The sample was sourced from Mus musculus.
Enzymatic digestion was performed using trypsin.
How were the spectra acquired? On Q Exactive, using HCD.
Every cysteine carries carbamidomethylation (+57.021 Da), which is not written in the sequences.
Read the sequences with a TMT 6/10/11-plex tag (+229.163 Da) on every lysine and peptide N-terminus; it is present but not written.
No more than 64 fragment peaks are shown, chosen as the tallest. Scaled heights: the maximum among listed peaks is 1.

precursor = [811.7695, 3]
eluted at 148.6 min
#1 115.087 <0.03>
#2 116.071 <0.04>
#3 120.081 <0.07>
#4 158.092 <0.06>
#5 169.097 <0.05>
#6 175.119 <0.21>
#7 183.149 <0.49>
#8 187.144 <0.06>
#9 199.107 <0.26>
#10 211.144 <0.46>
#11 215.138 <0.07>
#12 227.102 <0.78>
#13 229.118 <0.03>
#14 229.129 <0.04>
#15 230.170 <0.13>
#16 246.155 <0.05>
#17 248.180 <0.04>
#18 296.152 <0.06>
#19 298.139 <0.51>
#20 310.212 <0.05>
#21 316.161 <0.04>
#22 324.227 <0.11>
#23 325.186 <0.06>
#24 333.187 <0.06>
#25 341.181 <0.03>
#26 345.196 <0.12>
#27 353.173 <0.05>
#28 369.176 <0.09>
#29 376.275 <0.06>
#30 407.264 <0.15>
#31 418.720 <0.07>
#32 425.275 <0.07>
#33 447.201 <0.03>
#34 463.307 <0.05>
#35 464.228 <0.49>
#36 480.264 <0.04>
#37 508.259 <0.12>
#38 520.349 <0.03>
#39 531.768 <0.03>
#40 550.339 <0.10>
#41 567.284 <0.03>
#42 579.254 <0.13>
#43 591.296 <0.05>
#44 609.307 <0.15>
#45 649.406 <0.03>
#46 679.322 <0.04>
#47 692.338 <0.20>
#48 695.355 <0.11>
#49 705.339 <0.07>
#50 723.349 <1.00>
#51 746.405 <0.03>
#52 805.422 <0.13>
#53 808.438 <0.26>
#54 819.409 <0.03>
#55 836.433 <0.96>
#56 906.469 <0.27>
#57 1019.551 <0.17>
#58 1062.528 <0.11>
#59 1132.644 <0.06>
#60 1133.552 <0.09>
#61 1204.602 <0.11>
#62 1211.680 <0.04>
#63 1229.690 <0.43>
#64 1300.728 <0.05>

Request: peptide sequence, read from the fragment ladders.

For the precursor at m/z 811.7695 in charge state 3+, the neutral mass is 2432.287 Da.

Reading from the C-terminal end, the y series starts at water plus a proton (19.018):
y1 175.119: +156.101 = R
y2 246.155: +71.036 = A
y3 333.187: +87.032 = S
y4 464.228: +131.041 = M
y5 579.254: +115.026 = D
y6 692.338: +113.084 = L/I
y7 805.422: +113.084 = L/I
y8 906.469: +101.047 = T
y9 1019.551: +113.082 = L/I
y10 1132.644: +113.093 = L/I
y11 1229.690: +97.046 = P
y12 1300.728: +71.038 = A
Remaining mass between the last y ion and MH+: 1132.57 = residues not identified by this step

b ladder (N-terminus first), start = proton (1.007):
b1 345.196: +344.189 = D with the terminal +229.16
b2 508.259: +163.063 = Y
b3 609.307: +101.048 = T
b4 723.349: +114.042 = N
b5 836.433: +113.084 = L/I
b7 1062.528: +226.095 = a gap that could be E + P
b9 1204.602: +142.074 = maybe A + A

Between the cleavages of b 1062.528 and y 1300.728, by the precursor mass: 71.05 = A

These singly charged ions give only part of the sequence: DYTNL[226.095 Da]AAPLLTLLDMSAR. I and L are not distinguished.

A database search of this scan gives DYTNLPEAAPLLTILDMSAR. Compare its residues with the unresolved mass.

Gap 226.095 -> PE (226.095)
Its calculated mass is 2432.282 Da, and the precursor gives 2432.287.

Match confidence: 0.99
Marked peaks:
y1-17 158.092
internal AP 169.097
y1 175.119
internal LP-28 183.149
internal LT-28 187.144
internal PE-28 199.107
internal LP 211.144
internal LT 215.138
internal PE 227.102
internal LD 229.118
y2-17 229.129
tag ion 230.170
y2 246.155
internal PEA 298.139
y3-17 316.161
internal PLL 324.227
internal NLP 325.186
y3 333.187
b1 345.196
internal PEAA 369.176
internal PLLT 425.275
y4-17 447.201
y4 464.228
a2 480.264
b2 508.259
y5 579.254
b3-18 591.296
b3 609.307
y6 692.338
a4 695.355
b4-18 705.339
b4 723.349
y7 805.422
a5 808.438
b5-17 819.409
b5 836.433
y8 906.469
y9 1019.551
b7 1062.528
y10 1132.644
b9 1204.602
y11-18 1211.680
y11 1229.690
y12 1300.728